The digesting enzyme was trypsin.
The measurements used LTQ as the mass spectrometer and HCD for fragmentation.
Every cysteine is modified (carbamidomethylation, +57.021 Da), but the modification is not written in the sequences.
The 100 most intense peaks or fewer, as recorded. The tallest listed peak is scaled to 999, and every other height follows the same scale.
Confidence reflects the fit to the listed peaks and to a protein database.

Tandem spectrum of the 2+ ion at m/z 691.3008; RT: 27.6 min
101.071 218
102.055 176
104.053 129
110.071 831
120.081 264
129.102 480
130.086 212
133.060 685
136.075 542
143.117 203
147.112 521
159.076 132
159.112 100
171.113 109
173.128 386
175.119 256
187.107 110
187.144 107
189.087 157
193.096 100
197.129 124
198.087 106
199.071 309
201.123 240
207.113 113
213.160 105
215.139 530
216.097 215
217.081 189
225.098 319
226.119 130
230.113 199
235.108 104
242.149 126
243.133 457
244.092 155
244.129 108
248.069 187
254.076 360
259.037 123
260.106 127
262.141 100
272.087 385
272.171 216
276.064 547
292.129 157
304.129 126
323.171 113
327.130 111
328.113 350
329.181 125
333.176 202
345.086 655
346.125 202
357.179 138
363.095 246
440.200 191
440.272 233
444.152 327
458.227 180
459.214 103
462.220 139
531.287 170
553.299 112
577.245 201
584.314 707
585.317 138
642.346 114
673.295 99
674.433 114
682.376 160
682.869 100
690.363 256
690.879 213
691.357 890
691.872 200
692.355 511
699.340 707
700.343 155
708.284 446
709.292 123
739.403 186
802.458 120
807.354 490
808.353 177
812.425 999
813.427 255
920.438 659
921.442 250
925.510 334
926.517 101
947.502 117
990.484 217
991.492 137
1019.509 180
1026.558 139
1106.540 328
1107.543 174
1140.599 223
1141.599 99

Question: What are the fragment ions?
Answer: y1 at 147.112, y2 at 262.141, y3 at 333.176, y4 at 462.220, y5 at 577.245, y6 at 708.284, y7 at 807.354, y8 at 920.438, y9 at 1019.509, y10 at 1106.540, b2 at 276.064, b3 at 363.095, y1-H2O at 129.102, y1-NH3 at 130.086, y2-H2O at 244.129, b3-H2O at 345.086, b4-H2O at 444.152, a2 at 248.069, Imm-E at 102.055, Imm-M at 104.053, y6 13C at 709.292, y7 13C at 808.353, y8 13C at 921.442, y10 13C at 1107.543

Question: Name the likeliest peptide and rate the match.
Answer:
1. DCSVLVMDEADK - very strong, 99%
Another precursor seems to contribute: LENTLLDGSPAPR/2 at m/z 691.87, with y1 at 175.119, b2 at 243.133, y2 at 272.171, b3 at 357.179, b4 at 458.227, y6 at 584.314, y7 at 699.340, y8 at 812.425, y9 at 925.510, y10 at 1026.558, y11 at 1140.599